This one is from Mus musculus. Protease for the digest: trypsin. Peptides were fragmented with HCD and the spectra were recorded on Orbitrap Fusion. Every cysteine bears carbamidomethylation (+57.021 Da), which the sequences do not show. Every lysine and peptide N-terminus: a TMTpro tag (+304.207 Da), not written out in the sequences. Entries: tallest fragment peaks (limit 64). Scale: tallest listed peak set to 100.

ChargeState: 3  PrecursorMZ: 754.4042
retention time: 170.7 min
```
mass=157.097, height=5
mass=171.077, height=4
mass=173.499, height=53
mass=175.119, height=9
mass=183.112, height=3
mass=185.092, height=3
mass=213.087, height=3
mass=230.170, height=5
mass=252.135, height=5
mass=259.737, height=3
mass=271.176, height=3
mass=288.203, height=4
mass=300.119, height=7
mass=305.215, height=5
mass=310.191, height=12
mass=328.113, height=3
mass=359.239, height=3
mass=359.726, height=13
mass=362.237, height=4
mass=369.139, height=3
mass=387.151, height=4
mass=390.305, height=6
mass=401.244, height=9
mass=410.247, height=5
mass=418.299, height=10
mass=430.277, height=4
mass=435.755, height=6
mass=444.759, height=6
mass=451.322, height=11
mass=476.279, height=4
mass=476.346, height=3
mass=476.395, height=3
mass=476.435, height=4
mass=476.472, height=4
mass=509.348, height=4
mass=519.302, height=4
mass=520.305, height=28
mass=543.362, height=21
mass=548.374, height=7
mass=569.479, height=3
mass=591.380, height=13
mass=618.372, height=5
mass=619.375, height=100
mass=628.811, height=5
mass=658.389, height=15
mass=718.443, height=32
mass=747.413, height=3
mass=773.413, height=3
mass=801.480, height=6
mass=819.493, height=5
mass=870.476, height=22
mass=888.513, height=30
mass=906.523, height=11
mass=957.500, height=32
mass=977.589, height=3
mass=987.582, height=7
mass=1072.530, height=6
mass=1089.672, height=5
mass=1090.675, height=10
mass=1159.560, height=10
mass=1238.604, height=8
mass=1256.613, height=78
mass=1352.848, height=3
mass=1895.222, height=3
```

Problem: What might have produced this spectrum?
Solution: GTGVVTSVPSDSPDDLAALR
Posterior probability: 0.99

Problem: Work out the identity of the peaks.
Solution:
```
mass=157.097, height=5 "int(GV)"
mass=171.077, height=4 "?"
mass=173.499, height=53 "?"
mass=175.119, height=9 "y1"
mass=183.112, height=3 "?"
mass=185.092, height=3 "int(PS)"
mass=213.087, height=3 "int(PD)"
mass=230.170, height=5 "?"
mass=252.135, height=5 "?"
mass=259.737, height=3 "?"
mass=271.176, height=3 "y2-NH3"
mass=288.203, height=4 "y2"
mass=300.119, height=7 "int(PSD)"
mass=305.215, height=5 "tag ion"
mass=310.191, height=12 "?"
mass=328.113, height=3 "int(PDD)"
mass=359.239, height=3 "y3"
mass=359.726, height=13 "?"
mass=362.237, height=4 "b1"
mass=369.139, height=3 "?"
mass=387.151, height=4 "int(PSDS)"
mass=390.305, height=6 "?"
mass=401.244, height=9 "?"
mass=410.247, height=5 "?"
mass=418.299, height=10 "?"
mass=430.277, height=4 "y4"
mass=435.755, height=6 "?"
mass=444.759, height=6 "?"
mass=451.322, height=11 "?"
mass=476.279, height=4 "?"
mass=476.346, height=3 "?"
mass=476.395, height=3 "?"
mass=476.435, height=4 "?"
mass=476.472, height=4 "?"
mass=509.348, height=4 "?"
mass=519.302, height=4 "?"
mass=520.305, height=28 "b3"
mass=543.362, height=21 "y5"
mass=548.374, height=7 "?"
mass=569.479, height=3 "?"
mass=591.380, height=13 "a4"
mass=618.372, height=5 "?"
mass=619.375, height=100 "b4"
mass=628.811, height=5 "y12++"
mass=658.389, height=15 "y6"
mass=718.443, height=32 "b5"
mass=747.413, height=3 "?"
mass=773.413, height=3 "y7"
mass=801.480, height=6 "b6-H2O"
mass=819.493, height=5 "b6"
mass=870.476, height=22 "y8"
mass=888.513, height=30 "b7-H2O"
mass=906.523, height=11 "b7"
mass=957.500, height=32 "y9"
mass=977.589, height=3 "?"
mass=987.582, height=7 "b8-H2O"
mass=1072.530, height=6 "y10"
mass=1089.672, height=5 "?"
mass=1090.675, height=10 "?"
mass=1159.560, height=10 "y11"
mass=1238.604, height=8 "y12-H2O"
mass=1256.613, height=78 "y12"
mass=1352.848, height=3 "?"
mass=1895.222, height=3 "?"
```

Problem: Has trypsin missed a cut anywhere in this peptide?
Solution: Zero missed sites.